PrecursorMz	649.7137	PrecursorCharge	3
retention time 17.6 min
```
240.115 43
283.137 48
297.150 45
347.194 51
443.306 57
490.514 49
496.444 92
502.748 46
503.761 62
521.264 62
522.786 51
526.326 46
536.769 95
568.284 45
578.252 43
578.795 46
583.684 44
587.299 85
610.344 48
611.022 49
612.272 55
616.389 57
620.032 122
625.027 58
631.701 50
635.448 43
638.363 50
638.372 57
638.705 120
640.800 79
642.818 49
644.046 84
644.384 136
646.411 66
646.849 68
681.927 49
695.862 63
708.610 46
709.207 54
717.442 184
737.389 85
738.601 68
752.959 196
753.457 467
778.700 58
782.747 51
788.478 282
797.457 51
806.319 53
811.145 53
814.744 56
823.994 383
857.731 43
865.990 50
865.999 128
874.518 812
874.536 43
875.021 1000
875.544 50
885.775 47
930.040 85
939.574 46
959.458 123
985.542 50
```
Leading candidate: AQTAAAAAPRIKKFAIYR, probability 0.90
Mods: none
Formula: C89H147N27O22
Monoisotopic mass: 1946.1214 Da
Error: -1.1 ppm
Cleavages seen: 8 of 17
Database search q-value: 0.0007
Protein match: Succinate dehydrogenase [ubiquinone] iron-sulfur subunit, mitochondrial (Sdhb, Q9CQA3)
Measured neutral mass: 1946.119 Da
Residues whose order the peaks leave open: A1-Q2, P9-K12, K13-R18
Annotation: 283.137 b(3)-18; 644.046 parent-17^3; 644.384 parent-17^3 13C; 646.411 y(10)^2; 681.927 y(11)^2; 717.442 y(12)^2; 752.959 y(13)^2; 788.478 y(14)^2; 797.457 y(6); 823.994 y(15)^2; 865.999 y(16)-17^2; 874.518 y(16)^2; 875.021 y(16)^2 13C; 930.040 y(17)-17^2

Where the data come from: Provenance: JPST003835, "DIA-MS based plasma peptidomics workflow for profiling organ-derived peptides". Material from Mus musculus was analysed. A protease was not used on the sample before the peptides were measured. The peptides were measured on timsTOF HT.